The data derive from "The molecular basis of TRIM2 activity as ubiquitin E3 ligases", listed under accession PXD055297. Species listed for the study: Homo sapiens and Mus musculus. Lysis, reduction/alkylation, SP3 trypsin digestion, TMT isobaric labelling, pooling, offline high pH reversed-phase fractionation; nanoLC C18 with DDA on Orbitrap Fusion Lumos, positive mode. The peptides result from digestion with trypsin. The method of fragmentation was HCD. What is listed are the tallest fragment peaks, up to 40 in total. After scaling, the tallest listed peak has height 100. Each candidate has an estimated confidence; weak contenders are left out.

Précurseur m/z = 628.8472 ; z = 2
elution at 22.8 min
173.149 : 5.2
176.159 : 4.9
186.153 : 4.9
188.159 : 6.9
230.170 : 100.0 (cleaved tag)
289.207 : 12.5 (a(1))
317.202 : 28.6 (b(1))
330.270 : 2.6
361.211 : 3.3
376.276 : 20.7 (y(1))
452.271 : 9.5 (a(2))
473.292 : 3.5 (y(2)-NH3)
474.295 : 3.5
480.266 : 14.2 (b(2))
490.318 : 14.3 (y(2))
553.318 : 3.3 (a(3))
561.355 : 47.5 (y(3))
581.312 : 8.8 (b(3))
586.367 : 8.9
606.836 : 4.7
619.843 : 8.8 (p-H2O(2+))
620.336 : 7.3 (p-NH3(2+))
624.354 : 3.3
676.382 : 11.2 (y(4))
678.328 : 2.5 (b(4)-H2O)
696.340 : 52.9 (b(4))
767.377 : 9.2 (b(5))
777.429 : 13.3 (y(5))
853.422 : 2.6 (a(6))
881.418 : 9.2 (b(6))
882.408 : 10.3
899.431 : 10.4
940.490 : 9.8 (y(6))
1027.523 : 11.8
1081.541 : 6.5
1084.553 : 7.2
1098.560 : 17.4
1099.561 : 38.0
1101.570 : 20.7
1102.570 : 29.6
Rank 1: (tmt)-SYTDANK(tmt) 0.99
Mods: a TMT 6/10/11-plex tag on the N-terminus and a TMT 6/10/11-plex tag on K7
Elemental formula: C49[13C]8H91N11[15N]2O18
Calculated monoisotopic mass: 1255.6814 Da
Error: -1.2 ppm
Order taken from the database: none